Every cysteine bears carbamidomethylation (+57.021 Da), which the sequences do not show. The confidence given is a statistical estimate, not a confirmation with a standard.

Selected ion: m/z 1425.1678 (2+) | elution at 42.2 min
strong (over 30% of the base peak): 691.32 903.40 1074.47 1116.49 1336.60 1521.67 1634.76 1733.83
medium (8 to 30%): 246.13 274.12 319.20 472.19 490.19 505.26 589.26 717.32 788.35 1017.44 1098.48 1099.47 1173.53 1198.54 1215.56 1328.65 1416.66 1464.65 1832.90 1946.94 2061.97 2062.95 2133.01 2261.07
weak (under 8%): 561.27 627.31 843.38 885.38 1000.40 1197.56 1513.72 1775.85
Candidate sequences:
* CISEVQAN(+0.98)NVVLGQYVGNPDGEGEATK, 90%
* CISEVQANN(+0.98)VVLGQYVGNPDGEGEATK, 5%
PTMs: deamidation on N8; Chemical formula: C119H189N33O46S; Calculated mass: 2848.3185 Da; Precursor error: +0.9 ppm; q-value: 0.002; Protein match: Glucose-6-phosphate 1-dehydrogenase (G6PD, P11413); Organism: Homo sapiens; Neutral mass: 2848.321 Da
Peak assignments, assuming the first:
246.13: a2
274.12: b2
319.20: y3
472.19: b4-H2O
490.19: b4
505.26: y5
561.27: a5
589.26: b5
691.32: y7
717.32: b6
788.35: b7
885.38: b8-H2O
1000.40: b9-NH3
1017.44: b9
1074.47: y11
1098.48: b10-H2O
1099.47: b10-NH3
1116.49: b10
1173.53: y12
1197.56: b11-H2O
1198.54: b11-NH3
1215.56: b11
1328.65: b12
1336.60: y13
1416.66: prec-NH3^2
1464.65: y14
1513.72: b14
1521.67: y15
1634.76: y16
1733.83: y17
1775.85: b16
1832.90: b17
1946.94: b18
2061.97: y20
2133.01: y21
2261.07: y22

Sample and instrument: Species: Homo sapiens. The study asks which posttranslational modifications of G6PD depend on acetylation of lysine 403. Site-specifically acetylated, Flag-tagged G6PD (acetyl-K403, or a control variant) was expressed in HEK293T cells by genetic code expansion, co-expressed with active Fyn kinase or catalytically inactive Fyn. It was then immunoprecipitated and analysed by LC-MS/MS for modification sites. Enzymatic digestion was performed using trypsin. Spectra from Q Exactive, fragmentation method HCD.